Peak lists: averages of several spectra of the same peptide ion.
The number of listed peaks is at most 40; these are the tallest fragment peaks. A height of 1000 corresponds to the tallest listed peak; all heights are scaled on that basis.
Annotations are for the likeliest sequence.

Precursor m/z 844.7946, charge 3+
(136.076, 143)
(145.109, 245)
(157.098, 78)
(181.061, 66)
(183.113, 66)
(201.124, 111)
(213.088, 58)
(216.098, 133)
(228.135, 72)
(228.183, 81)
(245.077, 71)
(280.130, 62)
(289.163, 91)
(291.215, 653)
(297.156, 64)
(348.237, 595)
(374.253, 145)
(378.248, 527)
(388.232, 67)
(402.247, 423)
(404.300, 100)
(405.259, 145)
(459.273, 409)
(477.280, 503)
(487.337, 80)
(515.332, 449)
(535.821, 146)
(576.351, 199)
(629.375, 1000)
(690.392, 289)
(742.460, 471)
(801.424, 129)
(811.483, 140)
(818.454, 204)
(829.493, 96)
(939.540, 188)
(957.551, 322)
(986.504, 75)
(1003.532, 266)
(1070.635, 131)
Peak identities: 291.215 -> y1 +K(+144.10); 348.237 -> y2 +G; 477.280 -> y3 +E; 576.351 -> y4 +V; 690.392 -> y5 +N; 818.454 -> y6 +Q; 1003.532 -> y8 +GQ; 289.163 -> b2 +(+144.10)-GS; 402.247 -> b3 +I; 515.332 -> b4 +I; 629.375 -> b5 +N; 742.460 -> b6 +I; 829.493 -> b7 +S; 957.551 -> b8 +Q; 1070.635 -> b9 +I; 459.273 -> y3-H2O; 801.424 -> y6-NH3; 986.504 -> y8-NH3; 811.483 -> b7-H2O; 939.540 -> b8-H2O; 374.253 -> a3; 487.337 -> a4; 157.098 -> internal VG; 183.113 -> internal SI-H2O; 201.124 -> internal SI; 216.098 -> internal SQ; 228.135 -> internal IN; 145.109 -> intact tag
ID: (+144.10)-GSIINISQIISC(+57.02)VGQQNVEGK(+144.10) - very high
Modified residues: an iTRAQ 4-plex tag on the N-terminus, carbamidomethylation on C12 and an iTRAQ 4-plex tag on K21

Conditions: The specimen is from Plasmodium falciparum. Dissociation method: HCD.